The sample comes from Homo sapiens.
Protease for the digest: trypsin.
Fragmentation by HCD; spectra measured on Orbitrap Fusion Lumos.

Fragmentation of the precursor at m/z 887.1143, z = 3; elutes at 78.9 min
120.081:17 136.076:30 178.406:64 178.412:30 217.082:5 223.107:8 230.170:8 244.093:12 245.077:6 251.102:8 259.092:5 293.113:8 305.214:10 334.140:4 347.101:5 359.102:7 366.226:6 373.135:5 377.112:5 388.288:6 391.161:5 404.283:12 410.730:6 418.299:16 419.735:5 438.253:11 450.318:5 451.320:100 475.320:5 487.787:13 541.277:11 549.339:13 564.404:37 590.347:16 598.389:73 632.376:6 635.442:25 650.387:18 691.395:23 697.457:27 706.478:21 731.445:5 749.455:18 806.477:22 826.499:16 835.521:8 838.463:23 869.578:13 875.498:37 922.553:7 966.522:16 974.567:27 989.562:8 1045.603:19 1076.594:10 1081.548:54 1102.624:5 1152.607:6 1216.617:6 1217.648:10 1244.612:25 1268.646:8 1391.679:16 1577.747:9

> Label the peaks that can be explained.
imm F = 120.08, imm Y = 136.08, int(DT) = 217.08, int(QD) = 244.09, tag ion = 305.21, int(FGE) = 334.14, int(GEC[Carbamidomethyl]) = 347.10, int(EC[Carbamidomethyl]S-H2O) = 359.10, int(EC[Carbamidomethyl]S) = 377.11, int(FQD) = 391.16, b1 = 404.28, y1 = 451.32, b2 = 475.32, y2 = 564.40, b3 = 590.35, y3 = 635.44, b4 = 691.40, y4 = 706.48, y5 = 835.52, b5 = 838.46, y6 = 922.55, b6 = 966.52, b7 = 1081.55, a8 = 1216.62, b8 = 1244.61, y9 = 1268.65, b9 = 1391.68, b11 = 1577.75

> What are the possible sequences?
1. [TMTpro]-VADTFQDYFGEC[Carbamidomethyl]SEAAIK[TMTpro] 99%

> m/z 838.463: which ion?
The signal at m/z 838.463 is annotated b5: the first 5 residues (VADTF), charge 1+.

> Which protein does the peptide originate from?
AP-3 complex subunit mu-1 (AP3M1, Q9Y2T2), residues 86 to 103.

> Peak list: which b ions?
b1, b2, b3, b4, b5, b6, b7, b8, b9 and b11.